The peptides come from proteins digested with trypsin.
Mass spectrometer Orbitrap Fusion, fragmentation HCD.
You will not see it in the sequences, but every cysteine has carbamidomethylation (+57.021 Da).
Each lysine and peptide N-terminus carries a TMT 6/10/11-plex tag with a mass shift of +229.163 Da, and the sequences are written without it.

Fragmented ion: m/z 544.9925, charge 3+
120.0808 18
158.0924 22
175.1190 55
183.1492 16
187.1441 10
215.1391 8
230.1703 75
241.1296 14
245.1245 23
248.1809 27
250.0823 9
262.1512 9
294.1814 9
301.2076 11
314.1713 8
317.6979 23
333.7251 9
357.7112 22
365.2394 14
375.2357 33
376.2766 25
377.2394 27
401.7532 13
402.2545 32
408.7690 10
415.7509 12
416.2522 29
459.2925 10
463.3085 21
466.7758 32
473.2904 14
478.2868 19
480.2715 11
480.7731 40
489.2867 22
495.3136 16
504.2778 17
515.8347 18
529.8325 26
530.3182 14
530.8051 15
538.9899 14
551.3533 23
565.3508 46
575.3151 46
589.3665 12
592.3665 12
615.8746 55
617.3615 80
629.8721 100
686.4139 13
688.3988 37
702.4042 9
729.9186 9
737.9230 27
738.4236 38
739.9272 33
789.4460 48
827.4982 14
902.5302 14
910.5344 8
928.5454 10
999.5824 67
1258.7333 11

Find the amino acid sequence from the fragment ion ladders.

The 3+ precursor ion, m/z 544.9925, has neutral mass 1631.956 Da.

y ladder, starting at 19.018 for water plus a proton, read from the C-terminus:
y1 175.1190: +156.1012 = R
y2 262.1512: +87.0322 = S
y3 375.2357: +113.0845 = L/I
y4 504.2778: +129.0421 = E
y5 575.3151: +71.0373 = A
y6 688.3988: +113.0837 = L/I
y7 789.4460: +101.0472 = T
y8 902.5302: +113.0842 = L/I
y9 999.5824: +97.0522 = P
From the last y ion to the intact peptide (MH+): 633.38 = residues left unassigned

b series (read from the N-terminus; start 1.007, a proton):
b1 377.2394: +376.2321 = F with the terminal +229.16
b2 478.2868: +101.0474 = T
b? 1258.7333: +780.4465 = residues left unassigned
Step from the last b ion to MH+ less water: 356.22 = residues left unassigned

Across the two ladders, b 478.2868 to the complement of y 999.5824: 156.10 = R

Matched to FTRPLTLAELSR, 1631.956 Da calc. Note that the steps do not separate L from I.

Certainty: 99%
Labelled peaks:
  175.1190 y1 +R
  262.1512 y2 +S
  375.2357 y3 +L
  504.2778 y4 +E
  575.3151 y5 +A
  688.3988 y6 +L
  789.4460 y7 +T
  902.5302 y8 +L
  999.5824 y9 +P
  377.2394 b1 +F
  478.2868 b2 +T
  317.6979 b3++ +R
  473.2904 b6++ +PLT
  529.8325 b7++ +L
  565.3508 b8++ +A
  1258.7333 b9 +E
  629.8721 b9++
  686.4139 b10++ +L
  158.0924 y1-NH3
  245.1245 y2-NH3
  617.3615 b3-NH3
  357.7112 b4-NH3++
  827.4982 b5-NH3
  928.5454 b6-NH3
  538.9899 parent-H2O+++
  187.1441 internal-LT-CO
  215.1391 internal-LT
  314.1713 internal-LAE
  120.0808 Imm-F
  230.1703 whole tag